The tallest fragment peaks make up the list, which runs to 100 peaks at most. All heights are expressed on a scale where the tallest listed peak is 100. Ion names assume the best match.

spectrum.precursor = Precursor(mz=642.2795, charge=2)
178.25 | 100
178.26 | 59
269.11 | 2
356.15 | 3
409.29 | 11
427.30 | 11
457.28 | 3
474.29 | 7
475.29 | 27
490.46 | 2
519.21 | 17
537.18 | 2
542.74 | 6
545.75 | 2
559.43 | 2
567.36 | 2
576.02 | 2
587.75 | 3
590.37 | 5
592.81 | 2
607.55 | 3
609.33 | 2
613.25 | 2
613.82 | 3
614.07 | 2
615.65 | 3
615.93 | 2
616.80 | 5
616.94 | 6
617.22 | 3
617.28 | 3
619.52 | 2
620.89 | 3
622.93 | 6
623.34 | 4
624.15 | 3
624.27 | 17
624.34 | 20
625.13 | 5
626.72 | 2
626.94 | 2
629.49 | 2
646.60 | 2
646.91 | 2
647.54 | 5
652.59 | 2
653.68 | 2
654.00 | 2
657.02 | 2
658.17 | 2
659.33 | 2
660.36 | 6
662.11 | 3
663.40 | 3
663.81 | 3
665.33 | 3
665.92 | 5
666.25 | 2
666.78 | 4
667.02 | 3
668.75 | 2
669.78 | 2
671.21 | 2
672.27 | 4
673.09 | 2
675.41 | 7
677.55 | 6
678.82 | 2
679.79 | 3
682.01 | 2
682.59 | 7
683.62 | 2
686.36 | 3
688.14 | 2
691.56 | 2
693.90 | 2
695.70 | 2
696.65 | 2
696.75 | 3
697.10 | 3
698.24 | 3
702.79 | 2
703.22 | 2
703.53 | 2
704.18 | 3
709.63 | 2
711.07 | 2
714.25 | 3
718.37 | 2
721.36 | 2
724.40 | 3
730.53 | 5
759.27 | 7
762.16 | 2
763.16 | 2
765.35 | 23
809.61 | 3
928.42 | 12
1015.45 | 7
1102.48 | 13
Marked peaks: 269.11 = y2 | 356.15 = y3 | 519.21 = y4 | 765.35 = b6 | 928.42 = b7 | 1015.45 = b8 | 1102.48 = b9
Proposed sequence: M(ox)LIDFEYSSY - 0.90
Calculated monoisotopic mass: 1282.5428 Da
Precursor error: +1.3 ppm
Backbone bonds with an ion: 4 of 9
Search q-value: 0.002
Protein's organism: Homo sapiens
Measured neutral mass: 1282.544 Da

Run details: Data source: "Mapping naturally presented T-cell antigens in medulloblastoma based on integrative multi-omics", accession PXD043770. The origin of the sample is Homo sapiens. Recorded for this sample: material: brain tumor tissue; clinical group: medulloblastoma; extract: HLA class I immunoprecipitation (W6/32). The experiment did not involve protease digestion of the sample. Acquired on Orbitrap Fusion Lumos with CID.